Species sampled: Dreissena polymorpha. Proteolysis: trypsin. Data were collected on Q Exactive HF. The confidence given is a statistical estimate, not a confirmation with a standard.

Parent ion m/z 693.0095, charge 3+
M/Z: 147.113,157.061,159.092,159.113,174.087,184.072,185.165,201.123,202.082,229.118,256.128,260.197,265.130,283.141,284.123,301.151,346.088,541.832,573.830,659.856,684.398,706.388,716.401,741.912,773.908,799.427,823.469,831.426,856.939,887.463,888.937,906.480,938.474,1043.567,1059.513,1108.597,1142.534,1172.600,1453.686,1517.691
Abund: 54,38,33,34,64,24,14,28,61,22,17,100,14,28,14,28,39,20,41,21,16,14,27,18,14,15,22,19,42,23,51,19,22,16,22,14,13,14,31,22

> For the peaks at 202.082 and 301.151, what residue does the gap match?
A residue mass of 99.068, that of valine (V), matches the observed gap of 99.069.

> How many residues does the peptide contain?
Residue count: 18.

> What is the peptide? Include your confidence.
NSVDDDIGDIRLEIM(+15.99)DLK - firm, 99%

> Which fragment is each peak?
  147.113 y1
  174.087 a2
  184.072 b2-H2O
  201.123 int(DI-CO)
  202.082 b2
  229.118 int(DI)
  260.197 y2
  283.141 b3-H2O
  284.123 b3-NH3
  301.151 b3
  346.088 int(DDD)
  541.832 y9-CH4SO++
  573.830 y9++
  659.856 y11++
  684.398 y12-CH4SO++
  716.401 y12++
  741.912 y13-CH4SO++
  773.908 y13++
  799.427 y14-CH4SO++
  831.426 y14++
  856.939 y15-CH4SO++
  888.937 y15++
  938.474 y16++

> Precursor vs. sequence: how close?
Taking 693.0088 as the calculated m/z, the error equals +1.0 ppm.